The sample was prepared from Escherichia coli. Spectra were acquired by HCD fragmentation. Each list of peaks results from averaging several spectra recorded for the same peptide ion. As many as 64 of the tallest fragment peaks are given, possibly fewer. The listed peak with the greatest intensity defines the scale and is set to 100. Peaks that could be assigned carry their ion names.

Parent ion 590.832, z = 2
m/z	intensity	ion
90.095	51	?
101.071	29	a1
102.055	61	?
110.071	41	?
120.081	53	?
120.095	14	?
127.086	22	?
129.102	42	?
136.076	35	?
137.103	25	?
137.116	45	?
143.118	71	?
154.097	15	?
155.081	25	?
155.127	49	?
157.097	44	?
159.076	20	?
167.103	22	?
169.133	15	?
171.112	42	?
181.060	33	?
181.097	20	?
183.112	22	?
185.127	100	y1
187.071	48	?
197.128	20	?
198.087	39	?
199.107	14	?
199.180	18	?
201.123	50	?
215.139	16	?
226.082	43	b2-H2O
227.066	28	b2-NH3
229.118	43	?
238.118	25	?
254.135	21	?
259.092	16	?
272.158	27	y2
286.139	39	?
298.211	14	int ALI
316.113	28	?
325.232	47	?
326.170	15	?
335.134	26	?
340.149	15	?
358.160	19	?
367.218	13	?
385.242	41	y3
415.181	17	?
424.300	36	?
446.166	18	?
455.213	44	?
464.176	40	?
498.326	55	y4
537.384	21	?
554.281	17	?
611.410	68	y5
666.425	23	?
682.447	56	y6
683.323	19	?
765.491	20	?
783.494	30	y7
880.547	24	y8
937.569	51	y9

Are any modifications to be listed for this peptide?
Yes. Present: a heavy SILAC label on R11.

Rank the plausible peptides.
QDGPTALILSR[+10.0083]
Probability correct: 0.99

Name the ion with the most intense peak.
m/z 185.127 is assigned as y1, that is, the last residue (R), charge 1+.

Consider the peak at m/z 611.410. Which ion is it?
The peak at m/z 611.410 comes from y5, that is, the last 5 residues (LILSR), charge 1+.

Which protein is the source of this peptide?
Transketolase 1 (tktA, P27302), residues 510 to 520.

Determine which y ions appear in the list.
y1, y2, y3, y4, y5, y6, y7, y8 and y9.